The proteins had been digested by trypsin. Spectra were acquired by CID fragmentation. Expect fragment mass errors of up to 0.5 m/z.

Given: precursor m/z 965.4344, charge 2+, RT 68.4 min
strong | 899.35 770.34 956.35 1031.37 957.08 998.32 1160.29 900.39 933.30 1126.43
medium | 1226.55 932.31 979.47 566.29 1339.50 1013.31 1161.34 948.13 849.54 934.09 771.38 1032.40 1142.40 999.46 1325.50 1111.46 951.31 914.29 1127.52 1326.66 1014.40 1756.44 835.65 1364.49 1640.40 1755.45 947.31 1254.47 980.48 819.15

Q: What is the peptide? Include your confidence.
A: TMQTELDLVEGM(+15.99)EFDR - 0.99

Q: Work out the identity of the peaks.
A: y4 566.29, y6 770.34, y6 isotope 771.38, b7 819.15, y14++ 849.54, y7 899.35, y7 isotope 900.39, b8-H2O 914.29, b8 932.31, p-H2O++ 956.35, y8 998.32, y8 isotope 999.46, b9-H2O 1013.31, b9 1031.37, b9 isotope 1032.40, y9 1111.46, b10-H2O 1142.40, b10 1160.29, b10 isotope 1161.34, y10 1226.55, y11 1339.50, b12 1364.49, b14 1640.40, b15 1755.45, b15 isotope 1756.44

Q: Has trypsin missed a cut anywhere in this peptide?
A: None present.

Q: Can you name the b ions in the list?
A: b7, b8, b9, b10, b12, b14 and b15.

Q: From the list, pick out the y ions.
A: y4, y6, y7, y8, y9, y10, y11 and y14.

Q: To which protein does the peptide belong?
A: Chaperonin GroEL (groEL, A0A1M5YVS5, Butyrivibrio fibrisolvens), residues 180 to 195.